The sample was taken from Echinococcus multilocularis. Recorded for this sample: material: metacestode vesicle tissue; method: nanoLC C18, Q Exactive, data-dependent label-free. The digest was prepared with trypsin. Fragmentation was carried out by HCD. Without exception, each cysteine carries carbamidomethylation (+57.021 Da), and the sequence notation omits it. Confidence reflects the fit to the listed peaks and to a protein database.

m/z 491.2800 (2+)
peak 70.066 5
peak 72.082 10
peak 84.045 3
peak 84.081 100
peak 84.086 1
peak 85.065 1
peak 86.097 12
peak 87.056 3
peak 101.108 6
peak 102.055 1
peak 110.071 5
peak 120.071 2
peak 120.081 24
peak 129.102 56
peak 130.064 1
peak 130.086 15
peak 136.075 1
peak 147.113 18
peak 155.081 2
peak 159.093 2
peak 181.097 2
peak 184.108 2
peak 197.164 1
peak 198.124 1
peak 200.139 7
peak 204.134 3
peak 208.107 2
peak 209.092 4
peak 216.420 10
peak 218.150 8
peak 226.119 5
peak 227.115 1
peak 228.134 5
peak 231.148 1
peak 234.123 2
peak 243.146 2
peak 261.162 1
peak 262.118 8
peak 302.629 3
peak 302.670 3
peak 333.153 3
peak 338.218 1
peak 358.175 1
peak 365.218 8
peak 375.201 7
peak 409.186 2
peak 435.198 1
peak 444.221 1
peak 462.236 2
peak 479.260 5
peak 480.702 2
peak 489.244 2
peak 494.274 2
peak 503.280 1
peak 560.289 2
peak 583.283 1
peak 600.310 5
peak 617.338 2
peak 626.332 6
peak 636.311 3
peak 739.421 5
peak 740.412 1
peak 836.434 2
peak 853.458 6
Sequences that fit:
#1 KNLFNFAK: 0.99
Molecular formula: C47H72N12O11; Theoretical neutral mass: 980.5444 Da; Mass error: +1.1 ppm; Explained intensity: 76%; From protein: Synaptic vesicle membrane protein VAT 1 (EmuJ_000935200, A0A068YH49); Protein positions: 305-312; Order not fixed by the main ion series: none
Annotated peaks:
peak 70.066 5 [?]
peak 72.082 10 [?]
peak 84.045 3 [?]
peak 84.081 100 [imm K-NH3]
peak 84.086 1 [?]
peak 85.065 1 [?]
peak 86.097 12 [imm L/I]
peak 87.056 3 [imm N]
peak 101.108 6 [a1]
peak 102.055 1 [?]
peak 110.071 5 [?]
peak 120.071 2 [?]
peak 120.081 24 [imm F]
peak 129.102 56 [y1-H2O]
peak 130.064 1 [?]
peak 130.086 15 [y1-NH3]
peak 136.075 1 [?]
peak 147.113 18 [y1]
peak 155.081 2 [?]
peak 159.093 2 [?]
peak 181.097 2 [?]
peak 184.108 2 [?]
peak 197.164 1 [?]
peak 198.124 1 [?]
peak 200.139 7 [y2-H2O]
peak 204.134 3 [?]
peak 208.107 2 [?]
peak 209.092 4 [?]
peak 216.420 10 [?]
peak 218.150 8 [y2]
peak 226.119 5 [b2-NH3]
peak 227.115 1 [?]
peak 228.134 5 [?]
peak 231.148 1 [?]
peak 234.123 2 [?]
peak 243.146 2 [b2]
peak 261.162 1 [?]
peak 262.118 8 [?]
peak 302.629 3 [?]
peak 302.670 3 [?]
peak 333.153 3 [int NFA]
peak 338.218 1 [b3-H2O]
peak 358.175 1 [?]
peak 365.218 8 [y3]
peak 375.201 7 [int NLF]
peak 409.186 2 [int FNF]
peak 435.198 1 [?]
peak 444.221 1 [?]
peak 462.236 2 [y4-NH3]
peak 479.260 5 [y4]
peak 480.702 2 [?]
peak 489.244 2 [int NLFN]
peak 494.274 2 [?]
peak 503.280 1 [?]
peak 560.289 2 [?]
peak 583.283 1 [?]
peak 600.310 5 [b5-NH3]
peak 617.338 2 [b5]
peak 626.332 6 [y5]
peak 636.311 3 [?]
peak 739.421 5 [y6]
peak 740.412 1 [?]
peak 836.434 2 [y7-NH3]
peak 853.458 6 [y7]